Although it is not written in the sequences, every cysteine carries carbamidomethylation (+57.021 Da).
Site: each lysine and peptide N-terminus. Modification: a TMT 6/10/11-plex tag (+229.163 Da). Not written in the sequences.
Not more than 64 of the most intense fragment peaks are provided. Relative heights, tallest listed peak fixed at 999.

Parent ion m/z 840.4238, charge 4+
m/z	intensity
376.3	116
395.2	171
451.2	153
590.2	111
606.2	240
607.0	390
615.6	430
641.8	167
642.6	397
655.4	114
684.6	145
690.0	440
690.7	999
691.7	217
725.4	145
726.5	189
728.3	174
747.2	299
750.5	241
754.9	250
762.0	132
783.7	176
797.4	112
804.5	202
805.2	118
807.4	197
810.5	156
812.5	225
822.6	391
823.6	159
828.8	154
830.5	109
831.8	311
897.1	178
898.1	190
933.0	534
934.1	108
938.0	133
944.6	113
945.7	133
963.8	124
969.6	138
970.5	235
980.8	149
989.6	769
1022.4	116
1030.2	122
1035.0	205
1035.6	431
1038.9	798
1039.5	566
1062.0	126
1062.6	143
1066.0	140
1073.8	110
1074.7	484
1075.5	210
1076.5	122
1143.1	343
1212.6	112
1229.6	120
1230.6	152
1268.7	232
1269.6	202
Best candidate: LLEMN(deam)LMHAPQVADAILGNQMFTHYDR
Confidence: probable, 85%
Lower-ranked matches: something unlisted (outside chance, 15%)
Modified residues: deamidation on N5
Molecular formula: C145[13C]4H233N38[15N]O43S3
Precursor error: +4.5 ppm
Share of listed intensity explained: 27%
Bonds covered: 10 of 26
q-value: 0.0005
From protein: Clathrin heavy chain 1 (CLTC, Q00610)
Annotation:
| m/z | ion |
|---|---|
| 969.6 | y7 |
| 1268.7 | y10 |
| 783.7 | y13²⁺ |
| 1038.9 | y18²⁺ |
| 831.8 | b5 |
| 944.6 | b6 |
| 607.0 | b8²⁺ |
| 642.6 | b9²⁺ |
| 933.0 | b15²⁺ |
| 989.6 | b16²⁺ |
| 1062.6 | b26³⁺ |
| 1269.6 | y10 13C |

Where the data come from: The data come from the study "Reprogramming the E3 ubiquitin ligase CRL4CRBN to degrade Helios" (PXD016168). The analysed material came from Homo sapiens. Digested with trypsin. Spectra were recorded on Orbitrap Fusion Lumos using CID fragmentation. Fragments were measured at unit resolution, so match them within 0.5 m/z.